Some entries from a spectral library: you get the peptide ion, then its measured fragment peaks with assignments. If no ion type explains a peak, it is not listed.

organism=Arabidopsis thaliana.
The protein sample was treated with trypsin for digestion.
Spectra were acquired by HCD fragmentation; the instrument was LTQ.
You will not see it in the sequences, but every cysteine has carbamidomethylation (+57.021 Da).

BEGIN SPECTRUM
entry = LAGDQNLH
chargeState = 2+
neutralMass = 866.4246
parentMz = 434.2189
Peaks
101.071 7 immonium Q
110.071 45 immonium H
129.066 5 internal AG
156.076 59 y1
157.133 100 a2
185.128 42 b2
200.139 5 internal NL-CO
228.133 5 internal NL
242.149 4 b3
243.108 7 internal QN
244.091 8 internal DQ
269.159 20 y2
301.113 5 internal GDQ
356.192 5 internal QNL
358.137 3 internal DQN
366.177 14 y3-NH3
383.201 7 y3
415.153 9 internal GDQN
425.215 4 p-H2O++
493.252 3 y4-H2O
494.235 9 y4-NH3
582.250 4 b6-NH3
599.275 7 b6
626.287 5 y5
665.294 4 y6-H2O
666.285 6 y6-NH3
683.309 45 y6
736.340 4 y7-H2O
737.315 4 y7-NH3
754.346 32 y7
END SPECTRUM
Posterior probability: 99%

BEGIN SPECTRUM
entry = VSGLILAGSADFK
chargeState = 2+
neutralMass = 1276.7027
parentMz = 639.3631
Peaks
120.081 100 immonium F
129.102 44 y1-H2O
130.086 16 y1-NH3
147.113 38 y1
159.113 31 a2
187.108 34 b2
226.119 52 b3-H2O
242.150 14 internal LAG
244.129 44 b3
258.144 33 internal SGL
294.182 43 y2
329.218 48 a4
339.203 17 b4-H2O
357.213 34 b4
371.230 27 internal SGLI
409.210 11 y3
470.303 10 b5
624.298 38 y6
695.336 49 y7
808.422 69 y8
904.472 24 y9-NH3
921.505 37 y9
1017.561 32 y10-NH3
1091.614 11 y11
END SPECTRUM
Posterior probability: 90%